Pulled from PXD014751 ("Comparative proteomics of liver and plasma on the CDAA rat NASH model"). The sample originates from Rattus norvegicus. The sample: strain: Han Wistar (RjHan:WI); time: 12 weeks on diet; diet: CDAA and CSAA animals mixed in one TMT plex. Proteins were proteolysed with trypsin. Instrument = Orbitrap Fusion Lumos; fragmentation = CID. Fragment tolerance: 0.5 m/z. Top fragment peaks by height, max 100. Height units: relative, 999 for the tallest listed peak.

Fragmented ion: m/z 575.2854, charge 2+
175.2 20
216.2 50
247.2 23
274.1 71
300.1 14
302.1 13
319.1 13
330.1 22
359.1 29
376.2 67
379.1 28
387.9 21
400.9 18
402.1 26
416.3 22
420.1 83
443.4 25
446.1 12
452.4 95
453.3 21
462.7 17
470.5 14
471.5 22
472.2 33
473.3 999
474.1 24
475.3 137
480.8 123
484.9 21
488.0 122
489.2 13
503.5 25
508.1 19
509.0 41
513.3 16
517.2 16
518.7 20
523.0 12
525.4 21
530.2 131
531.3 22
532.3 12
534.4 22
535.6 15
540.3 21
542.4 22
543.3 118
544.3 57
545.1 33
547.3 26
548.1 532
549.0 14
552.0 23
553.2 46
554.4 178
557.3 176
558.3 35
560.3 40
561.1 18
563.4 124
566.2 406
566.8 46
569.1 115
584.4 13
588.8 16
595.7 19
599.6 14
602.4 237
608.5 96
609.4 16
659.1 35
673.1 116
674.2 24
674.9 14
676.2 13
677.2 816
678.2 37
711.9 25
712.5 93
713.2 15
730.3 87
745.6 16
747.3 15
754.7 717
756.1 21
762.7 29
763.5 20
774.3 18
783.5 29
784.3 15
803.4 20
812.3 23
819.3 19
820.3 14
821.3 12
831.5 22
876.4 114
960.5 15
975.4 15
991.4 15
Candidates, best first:
- (ac)-M(ox)ETQEPK(tmt) - 0.99
Modified residues: acetylation on the N-terminus, oxidation on M1 and a TMT 6/10/11-plex tag on K7
Theoretical neutral mass: 1148.5586 Da
Mass error: -2.1 ppm
Precursor neutral mass: 1148.556 Da
Fragment matches: y1 (376.2); y2 (473.3); y3 (602.4); y4 (730.3); y5 (831.5); y6(2+) (480.8); b3 (420.1); b4 (548.1); b5 (677.2); y1-NH3 (359.1); b3-H2O (402.1); b4-H2O (530.2); b5-H2O (659.1); p-H2O(2+) (566.2); b4-H2O iso1 (531.3); b4 iso1 (549.0); b5 iso1 (678.2)